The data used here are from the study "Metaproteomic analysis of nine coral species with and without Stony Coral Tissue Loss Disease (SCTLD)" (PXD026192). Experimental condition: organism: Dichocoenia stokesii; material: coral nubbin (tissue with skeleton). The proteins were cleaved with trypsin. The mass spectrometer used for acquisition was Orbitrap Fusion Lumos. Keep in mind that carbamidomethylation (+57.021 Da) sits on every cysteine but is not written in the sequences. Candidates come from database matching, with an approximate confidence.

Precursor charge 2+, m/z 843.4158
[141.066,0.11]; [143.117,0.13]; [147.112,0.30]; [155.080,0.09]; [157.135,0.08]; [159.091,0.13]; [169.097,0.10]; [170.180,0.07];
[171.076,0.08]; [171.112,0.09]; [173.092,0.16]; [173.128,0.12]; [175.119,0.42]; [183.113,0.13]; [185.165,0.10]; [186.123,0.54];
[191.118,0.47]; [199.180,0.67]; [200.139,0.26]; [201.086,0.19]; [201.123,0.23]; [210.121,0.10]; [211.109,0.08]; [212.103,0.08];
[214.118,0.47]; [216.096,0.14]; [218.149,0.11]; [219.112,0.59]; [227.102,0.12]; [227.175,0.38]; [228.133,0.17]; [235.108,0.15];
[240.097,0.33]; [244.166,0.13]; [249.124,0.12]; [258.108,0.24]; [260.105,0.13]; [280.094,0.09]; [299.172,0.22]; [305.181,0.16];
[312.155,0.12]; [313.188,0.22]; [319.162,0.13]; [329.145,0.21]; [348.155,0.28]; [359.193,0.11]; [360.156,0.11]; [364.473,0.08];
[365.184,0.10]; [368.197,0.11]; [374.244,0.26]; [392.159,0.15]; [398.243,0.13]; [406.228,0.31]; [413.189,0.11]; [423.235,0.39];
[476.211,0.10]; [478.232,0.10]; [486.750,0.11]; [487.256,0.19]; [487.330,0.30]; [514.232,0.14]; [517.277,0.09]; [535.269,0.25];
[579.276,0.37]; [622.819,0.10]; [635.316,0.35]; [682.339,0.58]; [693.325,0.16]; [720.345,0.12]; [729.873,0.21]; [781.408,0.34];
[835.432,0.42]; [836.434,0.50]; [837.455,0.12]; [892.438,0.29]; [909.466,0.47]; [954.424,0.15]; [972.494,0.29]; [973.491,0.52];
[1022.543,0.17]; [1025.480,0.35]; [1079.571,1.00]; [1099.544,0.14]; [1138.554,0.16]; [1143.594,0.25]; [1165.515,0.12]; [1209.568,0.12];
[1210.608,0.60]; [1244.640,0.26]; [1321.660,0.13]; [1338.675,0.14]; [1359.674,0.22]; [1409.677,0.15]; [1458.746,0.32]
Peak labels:
1079.571 y10
1210.608 y11
219.112 b2
682.339 y6
909.466 y8
191.118 a2
781.408 y7
406.228 y4
147.112 y1
892.438 y8-NH3
348.155 b3
200.139 y2-H2O
535.269 y5
201.123 y2-NH3
299.172 GIQ internal
329.145 AEQ internal
1022.543 y9
305.181 y3
1338.675 y12
218.149 y2
476.211 b4
Top candidate: FAEQMGIQVFETSAK, probability 99%
Intensity explained: 33% | Cleavages seen: 13 of 14 | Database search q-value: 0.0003 | Stretches of unproven order: F1-A2